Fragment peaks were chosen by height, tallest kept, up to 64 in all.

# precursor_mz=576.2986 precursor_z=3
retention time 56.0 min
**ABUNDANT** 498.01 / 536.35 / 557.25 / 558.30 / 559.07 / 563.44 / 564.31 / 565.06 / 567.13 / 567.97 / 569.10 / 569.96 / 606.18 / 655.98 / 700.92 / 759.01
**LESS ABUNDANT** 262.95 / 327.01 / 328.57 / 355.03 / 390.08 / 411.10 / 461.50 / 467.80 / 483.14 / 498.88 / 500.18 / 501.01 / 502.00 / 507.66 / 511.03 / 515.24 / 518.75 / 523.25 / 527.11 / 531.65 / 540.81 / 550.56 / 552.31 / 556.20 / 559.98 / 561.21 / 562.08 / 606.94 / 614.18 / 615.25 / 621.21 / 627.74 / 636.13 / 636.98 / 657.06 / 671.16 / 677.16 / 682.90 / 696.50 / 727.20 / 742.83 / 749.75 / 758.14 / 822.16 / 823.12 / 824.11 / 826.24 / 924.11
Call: LSSVVQISSGISAYC(cam)R
Estimated confidence: near certain
Formula: C73H123N21O25S
Theoretical neutral mass: 1725.8720 Da
Mass error: +1.2 ppm
Cleavages seen: 7 of 15
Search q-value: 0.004
Order not shown by the fragments: L1-V4, G10-I11, S12-A13, Y14-R16
Peak annotations:
ion	m/z
y3	498.01
y3 isotope	498.88
b11^2+	536.35
y10^2+	557.25
b6	614.18
b13^2+	615.25
y11^2+	621.21
y5	655.98
y5 isotope	657.06
y12^2+	671.16
b7	727.20
y7	826.24

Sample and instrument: The peptides result from digestion with trypsin. Frag. method: CID. Fragment masses are of low resolution, good to about 0.5 m/z.